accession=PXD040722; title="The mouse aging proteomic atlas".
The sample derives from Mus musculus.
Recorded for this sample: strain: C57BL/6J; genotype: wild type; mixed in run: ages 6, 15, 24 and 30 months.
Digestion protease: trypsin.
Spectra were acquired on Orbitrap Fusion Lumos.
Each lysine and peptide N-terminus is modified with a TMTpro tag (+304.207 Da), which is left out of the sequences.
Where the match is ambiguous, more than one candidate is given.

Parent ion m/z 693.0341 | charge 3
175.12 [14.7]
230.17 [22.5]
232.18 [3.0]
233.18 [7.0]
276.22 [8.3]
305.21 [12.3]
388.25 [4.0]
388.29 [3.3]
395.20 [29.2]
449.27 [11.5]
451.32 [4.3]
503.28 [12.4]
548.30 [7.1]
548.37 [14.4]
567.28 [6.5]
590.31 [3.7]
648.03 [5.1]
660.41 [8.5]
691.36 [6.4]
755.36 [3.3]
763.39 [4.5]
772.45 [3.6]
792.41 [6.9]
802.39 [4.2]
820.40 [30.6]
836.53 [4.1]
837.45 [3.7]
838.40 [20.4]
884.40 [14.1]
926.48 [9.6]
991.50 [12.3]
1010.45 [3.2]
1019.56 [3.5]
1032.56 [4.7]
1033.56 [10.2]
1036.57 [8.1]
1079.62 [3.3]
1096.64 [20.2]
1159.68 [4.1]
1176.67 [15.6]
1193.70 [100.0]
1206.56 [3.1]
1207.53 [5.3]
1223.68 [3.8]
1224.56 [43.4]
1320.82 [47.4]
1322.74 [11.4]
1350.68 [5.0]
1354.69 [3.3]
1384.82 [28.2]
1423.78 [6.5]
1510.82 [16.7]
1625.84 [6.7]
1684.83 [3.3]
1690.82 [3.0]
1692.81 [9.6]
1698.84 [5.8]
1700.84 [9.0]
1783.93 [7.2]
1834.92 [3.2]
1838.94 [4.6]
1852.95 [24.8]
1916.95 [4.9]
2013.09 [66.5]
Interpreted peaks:
305.21	tag ion
503.28	b2-CH4SO
567.28	b2
590.31	b3-CH4SO
691.36	b4-CH4SO
755.36	b4
820.40	b5-CH4SO
836.53	y4
884.40	b5
1079.62	y6-NH3
1096.64	y6
1176.67	y7-NH3
1193.70	y7
1322.74	y8
1423.78	y9
1510.82	y10
1625.84	y11
Matches:
  M[+15.9949]DSTEPPYSQKR[+14.0157]	0.30
  another sequence or form	0.70
Precursor neutral mass: 2076.080 Da